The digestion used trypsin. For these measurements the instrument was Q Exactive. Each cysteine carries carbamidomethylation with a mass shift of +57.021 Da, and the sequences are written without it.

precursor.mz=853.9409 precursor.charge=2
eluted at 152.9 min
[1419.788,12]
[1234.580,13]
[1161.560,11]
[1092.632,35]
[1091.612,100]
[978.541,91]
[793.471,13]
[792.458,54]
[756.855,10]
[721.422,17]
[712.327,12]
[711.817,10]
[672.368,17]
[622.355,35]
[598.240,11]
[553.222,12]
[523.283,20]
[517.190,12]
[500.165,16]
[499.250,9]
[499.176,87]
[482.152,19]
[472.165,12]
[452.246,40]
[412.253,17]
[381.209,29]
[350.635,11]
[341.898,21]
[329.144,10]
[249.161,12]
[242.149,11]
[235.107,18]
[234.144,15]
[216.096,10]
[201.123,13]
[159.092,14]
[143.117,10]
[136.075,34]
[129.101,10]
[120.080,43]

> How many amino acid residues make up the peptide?
Peptide length = 16 residues.

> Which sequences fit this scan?
EGTNDVLWAVVAAFSK (prob. 0.99)

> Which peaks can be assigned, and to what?
120.080 is imm F | 129.101 is y1-H2O | 159.092 is imm W | 216.096 is internal TN | 234.144 is y2 | 235.107 is internal FS | 242.149 is internal VAA | 329.144 is internal NDV | 381.209 is y3 | 452.246 is y4 | 499.176 is b5-H2O | 500.165 is b5-NH3 | 517.190 is b5 | 523.283 is y5 | 598.240 is b6-H2O | 622.355 is y6 | 712.327 is b7-NH3 | 721.422 is y7 | 792.458 is y8 | 978.541 is y9 | 1091.612 is y10 | 1419.788 is y13

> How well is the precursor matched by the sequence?
That is an error of -0.2 ppm, since the calculated m/z is 853.9410.